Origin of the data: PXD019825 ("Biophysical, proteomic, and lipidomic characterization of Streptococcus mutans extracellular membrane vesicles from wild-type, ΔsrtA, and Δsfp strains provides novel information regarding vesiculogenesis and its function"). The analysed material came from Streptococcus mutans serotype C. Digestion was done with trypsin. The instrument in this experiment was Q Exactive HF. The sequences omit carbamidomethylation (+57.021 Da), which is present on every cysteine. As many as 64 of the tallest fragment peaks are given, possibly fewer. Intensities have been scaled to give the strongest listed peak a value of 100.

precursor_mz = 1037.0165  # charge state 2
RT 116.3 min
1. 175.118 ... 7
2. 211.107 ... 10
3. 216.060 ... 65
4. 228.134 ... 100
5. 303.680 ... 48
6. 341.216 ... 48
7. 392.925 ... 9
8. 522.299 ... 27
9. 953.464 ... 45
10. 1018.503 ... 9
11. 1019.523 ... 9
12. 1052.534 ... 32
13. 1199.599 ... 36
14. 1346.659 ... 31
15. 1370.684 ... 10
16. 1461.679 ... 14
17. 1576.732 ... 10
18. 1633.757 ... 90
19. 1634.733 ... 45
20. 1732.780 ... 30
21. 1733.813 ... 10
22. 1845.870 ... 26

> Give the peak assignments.
y1 +R at 175.118; y4 +YLA at 522.299; y8 at 953.464; y9 +V at 1052.534; y10 +F at 1199.599; y11 +F at 1346.659; y12 +D at 1461.679; y13 +D at 1576.732; y14 +G at 1633.757; y15 +V at 1732.780; y16 +L at 1845.870; b2 +VQ at 228.134; b3 +L at 341.216; b2-NH3 at 211.107

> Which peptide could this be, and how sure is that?
VQLVGDDFFVTNTDYLAR, probability 99%

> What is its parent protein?
Enolase (eno, Q8DTS9), residues 311 to 328.

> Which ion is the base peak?
m/z 228.134 is identified as b2, representing the first 2 residues (VQ), charge 1+.

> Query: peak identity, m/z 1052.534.
The peak at m/z 1052.534 is y9: the last 9 residues (VTNTDYLAR), charge 1+.

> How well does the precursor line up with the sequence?
Theoretical m/z = 1037.0180, thus error = -1.5 ppm.